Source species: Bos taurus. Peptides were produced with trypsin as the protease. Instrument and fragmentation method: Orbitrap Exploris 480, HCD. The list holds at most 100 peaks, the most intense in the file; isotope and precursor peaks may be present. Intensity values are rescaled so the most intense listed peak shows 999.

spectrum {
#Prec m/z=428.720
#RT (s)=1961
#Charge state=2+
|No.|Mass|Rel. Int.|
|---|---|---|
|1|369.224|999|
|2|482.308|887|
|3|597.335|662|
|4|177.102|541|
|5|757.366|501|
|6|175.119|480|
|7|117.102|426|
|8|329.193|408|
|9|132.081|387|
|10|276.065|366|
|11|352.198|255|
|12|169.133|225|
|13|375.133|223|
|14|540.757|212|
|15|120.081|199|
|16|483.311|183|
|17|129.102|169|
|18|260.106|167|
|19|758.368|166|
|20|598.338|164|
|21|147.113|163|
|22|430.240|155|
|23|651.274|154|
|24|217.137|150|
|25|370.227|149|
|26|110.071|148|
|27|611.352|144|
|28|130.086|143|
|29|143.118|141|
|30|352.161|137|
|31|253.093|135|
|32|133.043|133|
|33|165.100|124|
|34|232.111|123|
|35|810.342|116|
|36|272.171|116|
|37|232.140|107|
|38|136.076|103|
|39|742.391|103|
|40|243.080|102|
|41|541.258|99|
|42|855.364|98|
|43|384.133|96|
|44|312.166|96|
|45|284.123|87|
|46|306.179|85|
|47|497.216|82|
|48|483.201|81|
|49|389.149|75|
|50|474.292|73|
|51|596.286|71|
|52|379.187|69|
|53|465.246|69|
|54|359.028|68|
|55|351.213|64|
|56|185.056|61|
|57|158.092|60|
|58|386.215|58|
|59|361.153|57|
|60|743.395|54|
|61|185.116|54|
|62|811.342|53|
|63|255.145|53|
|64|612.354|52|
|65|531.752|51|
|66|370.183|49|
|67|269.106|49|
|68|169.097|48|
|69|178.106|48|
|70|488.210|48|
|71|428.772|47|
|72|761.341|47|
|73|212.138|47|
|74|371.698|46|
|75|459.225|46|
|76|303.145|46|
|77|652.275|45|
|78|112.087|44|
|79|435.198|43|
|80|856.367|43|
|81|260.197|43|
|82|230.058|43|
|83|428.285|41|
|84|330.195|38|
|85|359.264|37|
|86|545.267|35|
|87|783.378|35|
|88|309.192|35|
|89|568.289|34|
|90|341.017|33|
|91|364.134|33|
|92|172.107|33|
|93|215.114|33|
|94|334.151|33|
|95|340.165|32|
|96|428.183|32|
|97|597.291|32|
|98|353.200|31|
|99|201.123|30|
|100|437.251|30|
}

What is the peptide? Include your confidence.
  VC[+57.0215]DIPPR, very strong, 99%

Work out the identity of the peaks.
175.12 → y(1)
272.17 → y(2)
369.22 → y(3)
482.31 → y(4)
597.34 → y(5)
757.37 → y(6)
379.19 → y(6)^2
260.11 → b(2)
375.13 → b(3)
158.09 → y(1)-NH3
255.15 → y(2)-NH3
351.21 → y(3)-H2O
352.20 → y(3)-NH3
370.18 → y(6)-H2O^2
232.11 → a(2)
389.15 → C[+57.0215]DI internal
112.09 → imm. R-NH3
133.04 → imm. C(cam)
353.20 → y(3)-NH3 13C
370.23 → y(3) 13C
483.31 → y(4) 13C
598.34 → y(5) 13C
758.37 → y(6) 13C

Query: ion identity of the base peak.
The ion at m/z 369.224 is y(3), corresponding to the last 3 residues (PPR), charge 1+.

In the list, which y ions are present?
y1, y2, y3, y4, y5 and y6.

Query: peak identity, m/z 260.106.
The peak at m/z 260.106 is b(2): the first 2 residues (VC), charge 1+.